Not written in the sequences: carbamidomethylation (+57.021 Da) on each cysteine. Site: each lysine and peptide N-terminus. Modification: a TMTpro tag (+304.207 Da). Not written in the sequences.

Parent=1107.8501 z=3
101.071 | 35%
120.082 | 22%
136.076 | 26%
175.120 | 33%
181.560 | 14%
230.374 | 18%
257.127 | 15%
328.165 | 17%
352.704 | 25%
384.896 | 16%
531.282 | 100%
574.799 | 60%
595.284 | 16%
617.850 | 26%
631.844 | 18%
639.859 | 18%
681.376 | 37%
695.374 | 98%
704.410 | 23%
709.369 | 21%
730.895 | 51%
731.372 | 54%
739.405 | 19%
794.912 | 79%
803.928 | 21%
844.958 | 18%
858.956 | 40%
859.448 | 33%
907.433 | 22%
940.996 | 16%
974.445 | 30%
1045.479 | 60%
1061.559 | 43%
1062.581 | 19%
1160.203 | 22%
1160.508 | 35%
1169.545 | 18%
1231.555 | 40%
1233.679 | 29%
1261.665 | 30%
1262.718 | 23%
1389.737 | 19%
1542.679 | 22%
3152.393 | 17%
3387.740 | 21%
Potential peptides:
1) RQDLEDSLQAQQYFADANEAESWM[Oxidation]R: 0.90
Theoretical neutral mass: 3320.5329 Da; Error: -1.3 ppm; Share of listed intensity explained: 59%; Bonds covered: 9 of 24; Protein's organism: Mus musculus
Assigned peaks: b6++ 531.282 | b9++ 695.374 | b11++ 794.912 | b7++ 574.799 | y9-CH4SO 1045.479 | b10++ 730.895 | b6 1061.559 | b12++ 858.956 | imm Q 101.071 | y10-CH4SO 1160.508 | y1 175.120 | b8 1261.665 | a8 1233.679 | imm Y 136.076 | b3++ 352.704 | b3 704.410 | imm F 120.082 | b9 1389.737 | internal-QAQ 328.165 | internal-QQ 257.127

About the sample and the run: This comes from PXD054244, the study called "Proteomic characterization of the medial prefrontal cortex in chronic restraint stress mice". This sample is of Mus musculus origin. Experimental condition: material: medial prefrontal cortex. The peptides come from proteins digested with trypsin. MS/MS acquired on Orbitrap Fusion Lumos.